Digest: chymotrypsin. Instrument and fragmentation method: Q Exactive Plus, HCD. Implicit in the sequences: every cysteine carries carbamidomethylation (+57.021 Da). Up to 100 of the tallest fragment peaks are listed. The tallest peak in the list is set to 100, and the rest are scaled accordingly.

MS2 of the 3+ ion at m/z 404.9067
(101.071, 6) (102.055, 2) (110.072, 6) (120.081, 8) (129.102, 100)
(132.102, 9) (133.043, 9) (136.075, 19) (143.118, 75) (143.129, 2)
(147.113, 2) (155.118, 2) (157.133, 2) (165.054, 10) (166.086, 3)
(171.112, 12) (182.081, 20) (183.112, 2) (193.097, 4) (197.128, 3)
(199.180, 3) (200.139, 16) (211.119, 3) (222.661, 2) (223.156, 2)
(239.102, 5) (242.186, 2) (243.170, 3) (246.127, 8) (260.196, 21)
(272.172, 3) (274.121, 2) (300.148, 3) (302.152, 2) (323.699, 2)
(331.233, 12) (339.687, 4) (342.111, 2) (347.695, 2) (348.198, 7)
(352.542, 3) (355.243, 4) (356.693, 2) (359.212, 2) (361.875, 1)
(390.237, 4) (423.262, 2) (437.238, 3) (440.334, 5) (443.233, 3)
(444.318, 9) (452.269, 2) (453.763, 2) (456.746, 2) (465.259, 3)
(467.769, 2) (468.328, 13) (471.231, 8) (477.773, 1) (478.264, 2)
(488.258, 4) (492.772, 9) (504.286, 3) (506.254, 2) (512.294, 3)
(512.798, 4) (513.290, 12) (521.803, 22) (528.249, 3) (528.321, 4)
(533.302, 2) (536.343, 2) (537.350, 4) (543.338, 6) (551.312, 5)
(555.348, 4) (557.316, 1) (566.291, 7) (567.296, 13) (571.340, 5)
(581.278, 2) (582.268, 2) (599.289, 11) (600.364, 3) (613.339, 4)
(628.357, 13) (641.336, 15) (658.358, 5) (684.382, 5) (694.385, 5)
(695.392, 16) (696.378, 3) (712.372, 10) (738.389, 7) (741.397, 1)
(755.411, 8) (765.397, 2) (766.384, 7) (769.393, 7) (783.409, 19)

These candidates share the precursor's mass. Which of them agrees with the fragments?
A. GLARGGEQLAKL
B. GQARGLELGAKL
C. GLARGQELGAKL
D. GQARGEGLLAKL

GLARGGEQLAKL, choice A. Ion types: b and y; matched: 10 for A, 5 for B, 7 for C and 8 for D.

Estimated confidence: near certain
Marked peaks: immonium Q 101.071 | immonium E 102.055 | y1+ 132.102 | a2+ 143.118 | b2+ 171.112 | y4++ 222.661 | y2-H2O+ 242.186 | y2-NH3+ 243.170 | y2+ 260.196 | y3+ 331.233 | y4+ 444.318 | y9-NH3++ 477.773 | b6+ 512.294 | y10-H2O++ 512.798 | y10-NH3++ 513.290 | y10++ 521.803 | y5-NH3+ 555.348 | a7+ 613.339 | b7+ 641.336 | a8+ 741.397 | b8+ 769.393